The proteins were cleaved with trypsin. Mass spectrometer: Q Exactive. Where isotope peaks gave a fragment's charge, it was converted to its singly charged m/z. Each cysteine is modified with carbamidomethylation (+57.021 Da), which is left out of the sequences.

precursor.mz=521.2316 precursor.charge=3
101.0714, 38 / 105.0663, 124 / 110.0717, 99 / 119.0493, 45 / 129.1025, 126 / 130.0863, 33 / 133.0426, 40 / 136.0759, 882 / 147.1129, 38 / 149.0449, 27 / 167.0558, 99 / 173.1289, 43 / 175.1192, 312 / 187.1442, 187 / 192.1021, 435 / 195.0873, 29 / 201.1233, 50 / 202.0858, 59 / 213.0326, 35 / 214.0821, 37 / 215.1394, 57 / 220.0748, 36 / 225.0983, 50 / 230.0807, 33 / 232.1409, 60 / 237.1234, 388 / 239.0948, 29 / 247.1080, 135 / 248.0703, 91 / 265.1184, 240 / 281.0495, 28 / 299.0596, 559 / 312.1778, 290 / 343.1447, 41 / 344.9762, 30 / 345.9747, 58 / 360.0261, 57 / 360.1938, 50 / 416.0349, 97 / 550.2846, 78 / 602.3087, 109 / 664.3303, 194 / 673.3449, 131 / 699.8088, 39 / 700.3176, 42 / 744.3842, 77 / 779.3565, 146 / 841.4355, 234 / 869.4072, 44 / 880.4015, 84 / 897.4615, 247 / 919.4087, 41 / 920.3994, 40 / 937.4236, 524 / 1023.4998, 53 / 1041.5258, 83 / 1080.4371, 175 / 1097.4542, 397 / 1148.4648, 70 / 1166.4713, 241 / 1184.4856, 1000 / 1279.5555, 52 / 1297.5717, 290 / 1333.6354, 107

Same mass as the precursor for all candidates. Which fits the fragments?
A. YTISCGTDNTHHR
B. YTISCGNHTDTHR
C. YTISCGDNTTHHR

Answer: A (YTISCGTDNTHHR). Matched ions (b and y): 12 for A, 9 for B and 10 for C.

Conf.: 99%
Interpreted peaks:
ion	m/z
y10	1184.4856
Y immonium	136.0759
y8	937.4236
y9	1097.4542
a2	237.1234
y1	175.1192
y2	312.1778
y11	1297.5717
y10-H2O	1166.4713
b2	265.1184
y5	664.3303
int TI-CO	187.1442
y9-NH3	1080.4371
y6	779.3565
b2-H2O	247.1080
H immonium	110.0717
int SC	248.0703
y7	880.4015
y4	550.2846
int TI	215.1394
y11-H2O	1279.5555
b3-H2O	360.1938
int IS	201.1233
int IS-CO	173.1289
y8-H2O	919.4087
C(cam) immonium	133.0426
y8-NH3	920.3994
y12++	699.8088
int SC-CO	220.0748